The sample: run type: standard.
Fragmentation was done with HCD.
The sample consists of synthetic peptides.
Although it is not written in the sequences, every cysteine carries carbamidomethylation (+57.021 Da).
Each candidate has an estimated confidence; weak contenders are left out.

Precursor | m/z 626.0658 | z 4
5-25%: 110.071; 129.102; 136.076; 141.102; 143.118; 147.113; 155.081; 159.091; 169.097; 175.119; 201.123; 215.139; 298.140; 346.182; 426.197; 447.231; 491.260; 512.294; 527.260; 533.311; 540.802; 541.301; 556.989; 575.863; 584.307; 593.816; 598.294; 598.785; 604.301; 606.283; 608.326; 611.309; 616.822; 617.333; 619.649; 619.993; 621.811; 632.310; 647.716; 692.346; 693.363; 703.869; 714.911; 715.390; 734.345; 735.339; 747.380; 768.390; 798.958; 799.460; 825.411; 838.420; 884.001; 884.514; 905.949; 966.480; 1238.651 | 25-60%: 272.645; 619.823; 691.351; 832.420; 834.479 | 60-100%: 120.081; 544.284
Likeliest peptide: GKARPAGNTGAWAPAEQFFPASNR
Match confidence: 90%
Alternatives: nothing close
Molecular formula: C111H165N35O32
Monoisotopic mass: 2500.2360 Da
Mass error: -0.8 ppm
Intensity explained: 59%
Measured neutral mass: 2500.234 Da
Peak labels: y5 (544.284), b3-18^2 (120.081), b13^2 (619.823), b17^2 (832.420), y6 (691.351), y5^2 (272.645), y7 (838.420), b16^2 (768.390), b15^2 (703.869), internal PAE (298.140), b18^2 (905.949), b11^2 (491.260), y6^2 (346.182), imm W (159.091), b12^2 (584.307), internal PAEQ (426.197), y4 (447.231), b2-17 (169.097), y1 (175.119), b18^3 (604.301), b13-17^2 (611.309), y11^2 (632.310), precursor-17^4 (621.811), y5-17 (527.260), y8 (966.480)